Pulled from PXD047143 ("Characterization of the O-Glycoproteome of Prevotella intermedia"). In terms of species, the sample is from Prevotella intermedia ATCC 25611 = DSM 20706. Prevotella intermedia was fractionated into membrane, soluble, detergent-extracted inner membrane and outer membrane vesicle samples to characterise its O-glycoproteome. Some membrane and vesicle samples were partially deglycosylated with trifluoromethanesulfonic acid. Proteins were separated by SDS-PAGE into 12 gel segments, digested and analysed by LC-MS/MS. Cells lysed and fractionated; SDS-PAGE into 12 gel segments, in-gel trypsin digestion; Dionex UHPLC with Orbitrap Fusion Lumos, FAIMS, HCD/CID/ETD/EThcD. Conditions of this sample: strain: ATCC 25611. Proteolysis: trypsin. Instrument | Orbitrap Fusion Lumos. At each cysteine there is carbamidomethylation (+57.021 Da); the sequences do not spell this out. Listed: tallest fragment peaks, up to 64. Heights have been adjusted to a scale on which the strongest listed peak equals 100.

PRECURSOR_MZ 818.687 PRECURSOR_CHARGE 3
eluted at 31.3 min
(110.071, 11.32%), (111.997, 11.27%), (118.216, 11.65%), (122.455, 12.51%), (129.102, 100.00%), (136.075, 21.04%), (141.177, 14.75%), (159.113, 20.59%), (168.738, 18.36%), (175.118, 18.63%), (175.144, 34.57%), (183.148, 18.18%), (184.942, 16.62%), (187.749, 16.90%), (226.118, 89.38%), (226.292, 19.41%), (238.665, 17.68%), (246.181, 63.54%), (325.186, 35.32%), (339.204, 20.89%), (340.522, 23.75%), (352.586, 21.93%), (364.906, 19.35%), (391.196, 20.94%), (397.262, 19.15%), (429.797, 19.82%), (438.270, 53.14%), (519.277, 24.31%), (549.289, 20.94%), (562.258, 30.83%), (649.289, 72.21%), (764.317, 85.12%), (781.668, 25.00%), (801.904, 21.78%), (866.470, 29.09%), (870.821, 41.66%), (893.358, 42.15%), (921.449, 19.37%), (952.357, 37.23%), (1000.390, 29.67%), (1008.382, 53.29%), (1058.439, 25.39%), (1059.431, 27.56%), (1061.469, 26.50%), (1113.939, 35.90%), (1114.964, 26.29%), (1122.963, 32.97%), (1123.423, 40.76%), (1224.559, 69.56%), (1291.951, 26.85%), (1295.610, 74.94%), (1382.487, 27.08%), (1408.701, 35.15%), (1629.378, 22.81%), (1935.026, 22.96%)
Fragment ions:
175.118 y1 +R
391.196 y3 +SE
562.258 y5 +GN
649.289 y6 +S
764.317 y7 +D
893.358 y8 +E
1008.382 y9 +D
1123.423 y10 +D
1382.487 y13 +SGD
870.821 y16²⁺ +KDN[+0.9840]
952.357 y17²⁺ +Y
1058.439 y19²⁺ +VI
339.204 b3 +LPQ
438.270 b4 +V
1000.390 y18-NH3²⁺
1113.939 y20-NH3²⁺
183.148 a2
325.186 internal PQV
136.075 imm(Y)
Assignment: LPQVIYKDN[+0.9840]SGDDDEDSGNSER
Match confidence: 0.95
Modifications: deamidation on N9
Molecular formula: C99H152N28O45
Monoisotopic mass: 2453.0466 Da
Matched intensity: 40%
Backbone bonds with an ion: 13 of 21
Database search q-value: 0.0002
Observed mass: 2453.039 Da
Residues whose order the peaks leave open: L1-Q3, K7-N9, S10-D12, G18-N19, S20-E21